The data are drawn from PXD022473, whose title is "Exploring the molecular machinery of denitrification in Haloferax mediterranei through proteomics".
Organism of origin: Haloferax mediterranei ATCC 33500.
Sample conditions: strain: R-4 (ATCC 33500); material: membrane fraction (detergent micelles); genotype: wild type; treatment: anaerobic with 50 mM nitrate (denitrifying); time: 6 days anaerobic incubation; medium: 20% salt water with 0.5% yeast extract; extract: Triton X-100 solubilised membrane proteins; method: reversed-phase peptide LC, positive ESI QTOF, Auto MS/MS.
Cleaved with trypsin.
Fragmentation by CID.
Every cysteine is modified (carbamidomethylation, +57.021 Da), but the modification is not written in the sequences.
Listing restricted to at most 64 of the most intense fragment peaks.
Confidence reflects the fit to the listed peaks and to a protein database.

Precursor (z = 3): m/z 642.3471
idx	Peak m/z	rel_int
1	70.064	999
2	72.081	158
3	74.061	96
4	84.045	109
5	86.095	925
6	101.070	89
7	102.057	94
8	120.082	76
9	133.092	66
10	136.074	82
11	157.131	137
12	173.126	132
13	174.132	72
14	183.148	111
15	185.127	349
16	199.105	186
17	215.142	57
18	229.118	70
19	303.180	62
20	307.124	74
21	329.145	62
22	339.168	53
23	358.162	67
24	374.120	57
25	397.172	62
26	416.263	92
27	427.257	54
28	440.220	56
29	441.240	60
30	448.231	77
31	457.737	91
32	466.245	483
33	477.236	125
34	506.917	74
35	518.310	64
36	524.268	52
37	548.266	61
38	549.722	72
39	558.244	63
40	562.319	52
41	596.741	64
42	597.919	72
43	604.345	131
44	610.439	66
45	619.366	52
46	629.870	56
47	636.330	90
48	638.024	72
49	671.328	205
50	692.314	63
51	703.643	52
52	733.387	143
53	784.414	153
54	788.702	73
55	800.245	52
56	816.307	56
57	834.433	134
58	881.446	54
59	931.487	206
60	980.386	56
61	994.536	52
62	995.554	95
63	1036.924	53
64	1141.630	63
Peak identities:
| m/z | ion |
|---|---|
| 303.180 | y(3) +AGR |
| 416.263 | y(4) +I |
| 604.345 | y(6) +ST |
| 733.387 | y(7) +E |
| 834.433 | y(8) +T |
| 931.487 | y(9) +P |
| 466.245 | y(9)^2 |
| 1141.630 | y(11) +PL |
| 185.127 | b(2) +LA |
| 671.328 | b(6) |
| 784.414 | b(7) +L |
| 881.446 | b(8) +P |
| 994.536 | b(9) +L |
| 457.737 | y(9)-17^2 |
| 562.319 | y(11)-18^2 |
| 524.268 | b(5)-18 |
| 157.131 | a(2) |
| 636.330 | precursor-18^3 |
| 215.142 | int TI |
| 229.118 | int ID |
| 358.162 | int IDE |
| 374.120 | int DEE |
| 70.064 | imm P |
| 74.061 | imm T |
| 84.045 | imm E-18 |
| 86.095 | imm L/I |
| 102.057 | imm E |
Peptide: LAIDEELPLPTESTIAGR
Probability: 99%
Modifications: none
Formula: C84H141N21O30
Precursor mass error: +2.2 ppm